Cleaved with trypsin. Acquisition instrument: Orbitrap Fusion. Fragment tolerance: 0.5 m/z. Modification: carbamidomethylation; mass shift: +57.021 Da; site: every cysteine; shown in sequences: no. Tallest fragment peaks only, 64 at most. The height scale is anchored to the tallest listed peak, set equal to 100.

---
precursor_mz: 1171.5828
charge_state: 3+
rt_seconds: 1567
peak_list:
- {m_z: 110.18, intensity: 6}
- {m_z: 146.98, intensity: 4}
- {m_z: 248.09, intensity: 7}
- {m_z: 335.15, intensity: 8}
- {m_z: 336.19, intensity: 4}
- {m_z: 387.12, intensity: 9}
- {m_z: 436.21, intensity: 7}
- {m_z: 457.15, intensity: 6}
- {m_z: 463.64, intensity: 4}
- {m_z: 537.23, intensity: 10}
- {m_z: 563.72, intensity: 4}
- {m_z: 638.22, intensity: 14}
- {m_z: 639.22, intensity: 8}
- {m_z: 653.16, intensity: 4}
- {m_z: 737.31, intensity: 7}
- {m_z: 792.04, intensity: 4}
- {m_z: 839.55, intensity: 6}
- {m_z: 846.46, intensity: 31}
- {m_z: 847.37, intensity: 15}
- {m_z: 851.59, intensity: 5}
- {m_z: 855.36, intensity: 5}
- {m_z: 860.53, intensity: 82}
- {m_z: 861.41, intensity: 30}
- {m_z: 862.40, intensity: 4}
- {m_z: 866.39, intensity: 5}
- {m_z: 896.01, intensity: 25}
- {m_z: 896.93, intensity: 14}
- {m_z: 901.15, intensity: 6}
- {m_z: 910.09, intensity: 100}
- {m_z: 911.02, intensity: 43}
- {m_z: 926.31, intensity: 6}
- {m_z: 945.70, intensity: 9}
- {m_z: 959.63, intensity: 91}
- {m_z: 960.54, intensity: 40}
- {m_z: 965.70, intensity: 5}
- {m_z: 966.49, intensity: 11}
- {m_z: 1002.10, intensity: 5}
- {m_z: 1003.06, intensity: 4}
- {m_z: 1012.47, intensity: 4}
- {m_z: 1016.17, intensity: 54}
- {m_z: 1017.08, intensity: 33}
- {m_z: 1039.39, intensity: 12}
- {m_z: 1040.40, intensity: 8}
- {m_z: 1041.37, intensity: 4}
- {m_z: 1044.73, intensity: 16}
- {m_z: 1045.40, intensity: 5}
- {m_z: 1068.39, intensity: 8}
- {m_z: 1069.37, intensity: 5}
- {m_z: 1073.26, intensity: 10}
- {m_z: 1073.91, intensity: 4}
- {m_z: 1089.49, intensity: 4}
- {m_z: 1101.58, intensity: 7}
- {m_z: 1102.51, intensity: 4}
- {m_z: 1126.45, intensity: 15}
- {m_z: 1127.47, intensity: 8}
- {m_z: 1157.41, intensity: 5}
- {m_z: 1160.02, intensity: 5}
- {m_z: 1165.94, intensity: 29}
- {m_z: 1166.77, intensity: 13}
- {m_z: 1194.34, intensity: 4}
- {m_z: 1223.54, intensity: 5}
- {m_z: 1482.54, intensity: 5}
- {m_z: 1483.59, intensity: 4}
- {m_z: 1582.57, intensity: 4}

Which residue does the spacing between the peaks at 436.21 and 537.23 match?
Between the peaks lies a gap of 101.02, matching threonine (T), for which the residue mass is 101.05.

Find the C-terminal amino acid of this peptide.
It is lysine (K).

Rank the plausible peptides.
TERPVNSAAISPIMDHVVLGGGQDAMEVTTTSTK (almost certain, 99%)

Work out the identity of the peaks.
[(910.09, "b17^2"), (959.63, "b18^2"), (860.53, "b16^2"), (1016.17, "b19^2"), (1044.73, "b20^2"), (1126.45, "b11"), (638.22, "y6"), (1039.39, "b10"), (537.23, "y5"), (1073.26, "b21^2"), (387.12, "b3"), (335.15, "y3"), (1127.47, "b11 M+1"), (1040.40, "b10 M+1"), (1068.39, "y10"), (1101.58, "b22^2"), (737.31, "y7"), (248.09, "y2"), (436.21, "y4"), (926.31, "b9"), (1069.37, "y10 M+1"), (855.36, "b8"), (1482.54, "y15"), (1223.54, "b12"), (866.39, "y8"), (1483.59, "y15 M+1"), (146.98, "y1"), (792.04, "b15^2"), (563.72, "b11^2"), (1582.57, "b15"), (463.64, "b9^2")]

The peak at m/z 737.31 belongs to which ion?
The ion y7 accounts for m/z 737.31: the last 7 residues (VTTTSTK), charge 1+.

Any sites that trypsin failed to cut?
No site was missed.